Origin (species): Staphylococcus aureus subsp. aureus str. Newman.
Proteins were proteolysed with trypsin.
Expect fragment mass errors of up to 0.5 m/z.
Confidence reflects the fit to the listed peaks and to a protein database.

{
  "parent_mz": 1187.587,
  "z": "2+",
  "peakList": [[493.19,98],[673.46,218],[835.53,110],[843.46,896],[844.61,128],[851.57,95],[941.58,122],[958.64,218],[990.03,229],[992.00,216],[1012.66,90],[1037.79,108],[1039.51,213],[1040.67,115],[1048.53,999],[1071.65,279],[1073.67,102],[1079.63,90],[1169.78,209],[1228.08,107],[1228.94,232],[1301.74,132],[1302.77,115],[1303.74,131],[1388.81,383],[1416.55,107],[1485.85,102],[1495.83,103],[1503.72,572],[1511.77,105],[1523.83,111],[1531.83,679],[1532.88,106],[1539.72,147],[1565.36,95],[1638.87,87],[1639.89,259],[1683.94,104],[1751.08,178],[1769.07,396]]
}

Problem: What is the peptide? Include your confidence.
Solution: YDITIEK[+8.0142]DSDDLDGLNYLAGK[+8.0142], probability 99%

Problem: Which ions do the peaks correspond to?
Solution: 673.46 = y6, 843.46 = y8, 958.64 = y9, 1071.65 = y10, 1301.74 = y12, 1388.81 = y13, 1503.72 = y14, 1639.89 = y15, 1769.07 = y16, 992.00 = y18²⁺, 1048.53 = y19²⁺, 493.19 = b4, 1073.67 = b9, 1303.74 = b11, 1416.55 = b12, 1531.83 = b13, 851.57 = b15²⁺, 990.03 = b17²⁺, 1485.85 = y14-H2O, 1683.94 = b15-H2O, 941.58 = y9-NH3 or y17²⁺, 844.61 = y8 13C, 1302.77 = y12 13C, 1532.88 = b13 13C

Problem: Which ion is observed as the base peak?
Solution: The m/z 1048.53 peak is y19²⁺, meaning the last 19 residues (ITIEKDSDDLDGLNYLAGK), charge 2+.